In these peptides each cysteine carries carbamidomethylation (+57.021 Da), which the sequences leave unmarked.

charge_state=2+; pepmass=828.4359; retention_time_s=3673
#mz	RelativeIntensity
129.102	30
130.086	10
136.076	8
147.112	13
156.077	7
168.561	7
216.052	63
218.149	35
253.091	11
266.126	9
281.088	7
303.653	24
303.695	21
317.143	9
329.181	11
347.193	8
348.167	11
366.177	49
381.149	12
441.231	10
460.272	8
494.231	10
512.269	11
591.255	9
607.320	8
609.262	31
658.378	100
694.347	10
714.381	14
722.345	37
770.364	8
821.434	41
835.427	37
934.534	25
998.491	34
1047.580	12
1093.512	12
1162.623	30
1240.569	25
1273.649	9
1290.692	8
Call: IDHQDLLYPTLEAK
Match probability: 99%
Close rivals: none close
Modified residues: none
Formula: C75H118N18O24
Precursor error: +0.4 ppm
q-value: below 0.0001
Measured neutral mass: 1654.857 Da
Order not shown by the fragments: I1-D2, P9-T10
Identified fragments:
658.378  y_6
366.177  b_3
821.434  y_7
835.427  b_7
722.345  b_6
218.149  y_2
998.491  b_8
609.262  b_5
129.102  y_1-H2O
1162.623  y_10
934.534  y_8
714.381  y_12(2+)
147.112  y_1
381.149  internal-DHQ
329.181  y_3-H2O
253.091  internal-DH
512.269  internal-PTLEA
348.167  b_3-H2O
494.231  b_4
130.086  y_1-NH3
694.347  a_6
441.231  internal-PTLE
591.255  b_5-H2O
266.126  internal-HQ
1273.649  y_11-NH3
347.193  y_3
1290.692  y_11
460.272  y_4
136.076  Y immonium

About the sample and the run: The sample comes from Streptococcus mutans serotype C. Sample details: material: cytoplasmic membrane; medium: Terleckyj defined medium; genotype: wild type. Cleaved with trypsin. Mass spectrometer: Q Exactive HF.